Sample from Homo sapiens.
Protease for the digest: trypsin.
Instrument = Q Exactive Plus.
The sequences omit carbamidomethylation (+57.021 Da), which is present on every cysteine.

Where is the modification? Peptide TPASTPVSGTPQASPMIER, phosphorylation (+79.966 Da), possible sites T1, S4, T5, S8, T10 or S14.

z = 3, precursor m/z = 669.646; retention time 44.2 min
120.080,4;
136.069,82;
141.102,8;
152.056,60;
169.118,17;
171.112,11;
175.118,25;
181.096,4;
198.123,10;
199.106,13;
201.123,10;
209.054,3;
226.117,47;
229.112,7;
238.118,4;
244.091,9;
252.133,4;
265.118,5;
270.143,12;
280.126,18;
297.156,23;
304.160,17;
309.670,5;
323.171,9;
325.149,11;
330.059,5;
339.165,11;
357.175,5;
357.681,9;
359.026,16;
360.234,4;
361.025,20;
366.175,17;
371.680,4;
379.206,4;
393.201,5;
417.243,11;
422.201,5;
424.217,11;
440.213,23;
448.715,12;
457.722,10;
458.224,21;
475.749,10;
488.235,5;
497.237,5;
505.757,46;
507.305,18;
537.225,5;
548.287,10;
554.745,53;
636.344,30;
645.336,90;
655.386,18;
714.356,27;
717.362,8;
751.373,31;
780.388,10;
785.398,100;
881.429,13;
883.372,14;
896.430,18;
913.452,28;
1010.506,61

The modification must be on S14, not on T10, to fit y9^2 at 554.745 and y7 at 883.372. Modification at S14 explains y9^2 at 554.745 and y7 at 883.372; modification at S8 does not. Compatible with b5 at 458.224, y9^2 at 554.745 and y7 at 883.372: S14. Not compatible: T5. It sits on S14: TPASTPVSGTPQAS(+79.97)PMIER.

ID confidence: 99%
Peak annotations: a2 171.11 | y1 175.12 | b2-H2O 181.10 | PQ-CO internal 198.12 | b2 199.11 | PQ internal 226.12 | b3-H2O 252.13 | b3 270.14 | PQA internal 297.16 | y2 304.16 | y5^2 323.17 | b4-H2O 339.17 | b4 357.18 | y6-H3PO4^2 357.68 | y7-H3PO4^2 393.20 | y3 417.24 | b5-H2O 440.21 | b5 458.22 | y9-H3PO4^2 505.76 | y4 548.29 | y9^2 554.75 | y5 645.34 | y6-H3PO4 714.36 | b9-H2O 780.39 | y7-H3PO4 785.40 | b10-H2O 881.43 | y7 883.37 | y8-H3PO4 913.45 | y9-H3PO4 1010.51